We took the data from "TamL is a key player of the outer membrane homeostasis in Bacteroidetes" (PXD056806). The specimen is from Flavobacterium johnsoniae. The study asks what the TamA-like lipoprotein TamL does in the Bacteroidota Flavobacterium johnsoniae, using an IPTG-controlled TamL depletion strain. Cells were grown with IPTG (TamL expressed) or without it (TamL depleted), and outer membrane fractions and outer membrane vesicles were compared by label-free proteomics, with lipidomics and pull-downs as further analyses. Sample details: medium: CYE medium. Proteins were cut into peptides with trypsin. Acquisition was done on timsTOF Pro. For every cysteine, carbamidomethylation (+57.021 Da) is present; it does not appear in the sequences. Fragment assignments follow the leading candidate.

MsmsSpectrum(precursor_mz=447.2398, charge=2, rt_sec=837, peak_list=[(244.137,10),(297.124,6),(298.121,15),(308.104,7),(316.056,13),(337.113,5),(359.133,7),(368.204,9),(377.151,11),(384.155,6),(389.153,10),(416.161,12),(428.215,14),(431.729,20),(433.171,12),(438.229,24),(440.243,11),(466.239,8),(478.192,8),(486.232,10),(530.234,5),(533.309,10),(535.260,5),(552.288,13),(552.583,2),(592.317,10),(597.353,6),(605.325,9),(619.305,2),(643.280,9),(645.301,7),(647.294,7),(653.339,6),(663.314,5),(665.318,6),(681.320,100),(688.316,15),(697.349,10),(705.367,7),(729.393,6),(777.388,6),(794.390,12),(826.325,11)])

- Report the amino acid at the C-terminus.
  Lysine [K].

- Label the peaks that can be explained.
  y4	438.229
y5 +N	552.288
y6 +E	681.320
y7 +L	794.390
y5-NH3	535.260
y6-H2O	663.314
y7-NH3	777.388
int LENA	428.215
int ENAY	478.192

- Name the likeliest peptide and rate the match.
  VLENAYGK (secure, 99%)